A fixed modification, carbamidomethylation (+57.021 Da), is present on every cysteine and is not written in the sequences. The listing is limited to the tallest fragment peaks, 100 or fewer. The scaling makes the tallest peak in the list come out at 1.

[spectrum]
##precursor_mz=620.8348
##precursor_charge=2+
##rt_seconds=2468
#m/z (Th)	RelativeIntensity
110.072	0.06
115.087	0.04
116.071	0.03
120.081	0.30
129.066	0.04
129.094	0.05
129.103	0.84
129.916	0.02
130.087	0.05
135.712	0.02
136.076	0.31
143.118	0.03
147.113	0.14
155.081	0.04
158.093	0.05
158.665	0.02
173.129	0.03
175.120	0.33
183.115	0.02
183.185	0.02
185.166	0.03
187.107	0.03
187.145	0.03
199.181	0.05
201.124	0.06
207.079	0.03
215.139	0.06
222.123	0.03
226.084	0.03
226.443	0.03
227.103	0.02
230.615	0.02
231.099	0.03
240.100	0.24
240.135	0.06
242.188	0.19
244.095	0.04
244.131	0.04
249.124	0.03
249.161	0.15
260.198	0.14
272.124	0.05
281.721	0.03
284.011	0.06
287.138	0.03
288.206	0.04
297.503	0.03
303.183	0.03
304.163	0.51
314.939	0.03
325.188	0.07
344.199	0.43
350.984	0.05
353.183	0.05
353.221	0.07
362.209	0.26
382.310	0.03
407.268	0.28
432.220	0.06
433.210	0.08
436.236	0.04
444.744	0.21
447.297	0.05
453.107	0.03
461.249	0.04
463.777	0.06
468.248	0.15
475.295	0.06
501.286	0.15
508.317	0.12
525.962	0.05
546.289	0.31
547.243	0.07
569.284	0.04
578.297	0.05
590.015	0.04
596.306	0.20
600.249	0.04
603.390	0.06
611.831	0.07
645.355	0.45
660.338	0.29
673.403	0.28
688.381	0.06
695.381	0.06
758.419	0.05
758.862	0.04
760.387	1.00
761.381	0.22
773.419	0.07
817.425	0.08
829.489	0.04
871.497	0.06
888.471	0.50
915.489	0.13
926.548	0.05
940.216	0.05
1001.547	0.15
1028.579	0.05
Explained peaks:
175.120: y1 +R
304.163: y2 +E
433.210: y3 +E
546.289: y4 +L
645.355: y5 +V
760.387: y6 +D
888.471: y7 +K
444.744: y7++
501.286: y8++ +L
240.100: b2 +(-17.03)-QQ
353.183: b3 +L
596.306: b5 +KD
695.381: b6 +V
158.093: y1-NH3
287.138: y2-NH3
436.236: y7-NH3++
578.297: b5-H2O
325.188: a3
611.831: prec-H2O++
Candidate: (-17.03)-QQLKDVLEER (99%)
Modifications: cyclisation to pyroglutamate on the N-terminus | Calculated mass: 1239.6459 Da | Mass error: +7.4 ppm | Bonds covered: 8 of 9 | Protein: RalBP1-associated Eps domain-containing protein 1 (REPS1, Q96D71) | Protein's organism: Homo sapiens

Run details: The specimen is from Homo sapiens. Ion dissociation was performed by HCD.